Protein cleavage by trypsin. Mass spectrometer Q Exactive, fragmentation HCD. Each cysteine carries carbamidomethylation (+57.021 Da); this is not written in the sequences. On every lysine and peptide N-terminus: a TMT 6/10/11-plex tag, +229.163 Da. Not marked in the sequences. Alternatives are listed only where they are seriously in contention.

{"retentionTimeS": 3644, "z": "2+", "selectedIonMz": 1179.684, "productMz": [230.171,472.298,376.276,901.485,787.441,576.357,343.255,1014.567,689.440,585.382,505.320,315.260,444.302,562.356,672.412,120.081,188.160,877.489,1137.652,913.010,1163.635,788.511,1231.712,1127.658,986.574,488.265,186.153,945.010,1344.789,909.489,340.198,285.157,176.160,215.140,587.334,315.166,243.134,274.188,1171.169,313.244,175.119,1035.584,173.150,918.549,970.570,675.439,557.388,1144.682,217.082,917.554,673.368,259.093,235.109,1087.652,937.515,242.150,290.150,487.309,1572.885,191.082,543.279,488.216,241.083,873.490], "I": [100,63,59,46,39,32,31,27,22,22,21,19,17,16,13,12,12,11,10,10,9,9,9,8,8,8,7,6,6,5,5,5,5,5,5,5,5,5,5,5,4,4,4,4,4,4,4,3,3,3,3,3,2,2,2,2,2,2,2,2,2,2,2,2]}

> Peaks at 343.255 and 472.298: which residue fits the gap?
A difference of 129.043 is observed; it matches glutamate (E), residue mass 129.043.

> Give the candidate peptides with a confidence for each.
LELSDNIISGGLEVLAEK, probability 99%

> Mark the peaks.
  215.140 EL-CO internal
  230.171 cleaved tag
  243.134 EL internal
  315.166 ISGG internal
  315.260 a1
  343.255 b1
  376.276 y1
  444.302 a2
  472.298 b2
  487.309 y2-H2O
  505.320 y2
  557.388 a3
  576.357 y3
  585.382 b3
  672.412 b4
  689.440 y4
  787.441 b5
  788.511 y5
  873.490 a6
  901.485 b6
  917.554 y6
  986.574 a7
  1014.567 b7
  1087.652 y8
  1127.658 b8
  1144.682 y9
  1171.169 precursor-NH3 2+
  1231.712 y10
  1344.789 y11

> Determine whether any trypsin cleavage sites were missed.
Count: 0.

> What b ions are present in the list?
b1, b2, b3, b4, b5, b6, b7 and b8.